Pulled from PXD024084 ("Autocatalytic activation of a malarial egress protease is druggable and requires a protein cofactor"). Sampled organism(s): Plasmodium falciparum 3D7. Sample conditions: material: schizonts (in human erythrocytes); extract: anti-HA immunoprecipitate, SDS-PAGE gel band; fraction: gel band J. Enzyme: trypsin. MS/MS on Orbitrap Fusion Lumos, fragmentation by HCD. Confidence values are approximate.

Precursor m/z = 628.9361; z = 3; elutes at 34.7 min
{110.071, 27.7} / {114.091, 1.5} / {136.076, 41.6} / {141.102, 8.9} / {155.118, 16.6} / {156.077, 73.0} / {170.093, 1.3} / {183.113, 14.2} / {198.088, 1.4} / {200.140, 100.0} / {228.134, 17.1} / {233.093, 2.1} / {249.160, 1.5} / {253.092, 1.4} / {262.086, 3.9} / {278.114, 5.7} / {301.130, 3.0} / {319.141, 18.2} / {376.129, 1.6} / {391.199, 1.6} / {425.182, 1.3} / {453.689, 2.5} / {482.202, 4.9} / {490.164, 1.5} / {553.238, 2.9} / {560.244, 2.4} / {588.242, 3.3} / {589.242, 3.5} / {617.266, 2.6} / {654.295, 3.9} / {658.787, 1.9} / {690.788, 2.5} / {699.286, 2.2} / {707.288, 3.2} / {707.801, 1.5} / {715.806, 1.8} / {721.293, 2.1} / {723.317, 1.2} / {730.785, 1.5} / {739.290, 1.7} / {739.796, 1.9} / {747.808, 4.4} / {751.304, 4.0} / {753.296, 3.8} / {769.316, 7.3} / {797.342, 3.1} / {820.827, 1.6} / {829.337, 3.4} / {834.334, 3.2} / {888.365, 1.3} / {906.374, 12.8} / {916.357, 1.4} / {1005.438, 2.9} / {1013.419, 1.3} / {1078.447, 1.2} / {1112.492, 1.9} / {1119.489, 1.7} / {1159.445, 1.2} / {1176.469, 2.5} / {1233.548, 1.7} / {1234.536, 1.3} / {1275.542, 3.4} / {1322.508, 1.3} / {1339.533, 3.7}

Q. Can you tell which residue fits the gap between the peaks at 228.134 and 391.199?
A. Peak-to-peak difference 163.065; matches tyrosine (Y), residue mass 163.063.

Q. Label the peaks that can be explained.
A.
immonium H	110.071
immonium Y	136.076
y1	156.077
a2	200.140
b2	228.134
internal-HD	253.092
internal-NM(ox)	262.086
internal-YN	278.114
y2-H2O	301.130
y2	319.141
internal-NM(ox)N	376.129
b3	391.199
y7++	453.689
y3	482.202
y4	553.238
y9++	560.244
y10++	617.266
y5	654.295
y11-CH4SO++	658.787
y11++	690.788
y12-CH4SO++	715.806
y12-NH3++	739.290
y12-NH3++ isotope	739.796
y12++	747.808
y6-H2O	751.304
y6	769.316
y13-CH4SO++	797.342
y13-NH3++	820.827
y13++	829.337
y7-H2O	888.365
y7	906.374
y8	1005.438
y9	1119.489
y10	1233.548

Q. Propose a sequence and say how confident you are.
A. NIYNM(ox)NNVHDTAYYH, confident

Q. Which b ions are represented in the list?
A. b2 and b3.

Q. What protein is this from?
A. Merozoite surface protein MSA180 (PF3D7_1014100, Q8IJQ4), residues 703 to 717.

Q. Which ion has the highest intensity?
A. Ion: a2. m/z: 200.140. Corresponds to the first 2 residues (NI), charge 1+, minus CO.

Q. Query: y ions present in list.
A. y1, y2, y3, y4, y5, y6, y7, y8, y9, y10, y11, y12 and y13.